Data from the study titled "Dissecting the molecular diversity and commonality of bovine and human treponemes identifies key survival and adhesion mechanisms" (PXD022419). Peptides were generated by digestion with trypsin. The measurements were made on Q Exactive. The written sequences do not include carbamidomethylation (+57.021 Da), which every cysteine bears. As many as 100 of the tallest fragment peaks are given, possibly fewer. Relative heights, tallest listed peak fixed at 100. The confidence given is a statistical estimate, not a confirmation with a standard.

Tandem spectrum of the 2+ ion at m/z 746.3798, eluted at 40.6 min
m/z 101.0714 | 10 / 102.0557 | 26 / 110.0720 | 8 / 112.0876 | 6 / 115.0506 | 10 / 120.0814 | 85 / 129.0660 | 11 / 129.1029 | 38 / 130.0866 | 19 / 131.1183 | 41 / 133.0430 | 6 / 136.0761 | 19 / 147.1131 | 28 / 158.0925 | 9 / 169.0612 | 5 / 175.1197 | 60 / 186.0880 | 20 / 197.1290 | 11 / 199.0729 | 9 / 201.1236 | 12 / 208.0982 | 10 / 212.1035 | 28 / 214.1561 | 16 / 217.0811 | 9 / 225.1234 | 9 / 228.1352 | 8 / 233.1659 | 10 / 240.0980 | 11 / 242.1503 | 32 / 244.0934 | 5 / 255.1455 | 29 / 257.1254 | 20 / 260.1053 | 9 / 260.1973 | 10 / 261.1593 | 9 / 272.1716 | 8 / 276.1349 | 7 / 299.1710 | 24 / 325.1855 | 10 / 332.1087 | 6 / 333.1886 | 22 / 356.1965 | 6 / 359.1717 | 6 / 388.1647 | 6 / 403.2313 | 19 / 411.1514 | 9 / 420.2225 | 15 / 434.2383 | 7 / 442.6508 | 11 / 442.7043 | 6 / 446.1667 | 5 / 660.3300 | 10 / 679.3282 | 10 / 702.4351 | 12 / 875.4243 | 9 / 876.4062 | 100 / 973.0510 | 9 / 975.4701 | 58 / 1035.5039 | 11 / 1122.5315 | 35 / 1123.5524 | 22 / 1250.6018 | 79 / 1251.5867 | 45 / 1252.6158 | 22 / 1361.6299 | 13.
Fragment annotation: 175.1197: y1 +R, 403.2313: y3 +VE, 660.3300: y5 +QE, 876.4062: y7 +SE, 975.4701: y8 +V, 1122.5315: y9 +F, 1250.6018: y11 +GA, 242.1503: b2 +IQ, 299.1710: b3 +G, 158.0925: y1-NH3, 1361.6299: y12-NH3, 225.1234: b2-NH3, 214.1561: a2, 129.0660: int. GA, 186.0880: int. QG, 199.0729: int. SE-H2O, 217.0811: int. SE, 257.1254: int. QGA, 276.1349: int. GAF, 101.0714: Imm-Q, 102.0557: Imm-E, 112.0876: Imm-R-NH3, 120.0814: Imm-F
Call: IQGAFVSEQEVER
Reliability: 99%
Modifications: none | Precursor error: +5.7 ppm | Share of listed intensity explained: 53% | Bonds covered: 8 of 12 | Source protein: DNA translocase ftsK (HMPREF9195_00647, A0AA87TFU3) | Location: 992-1004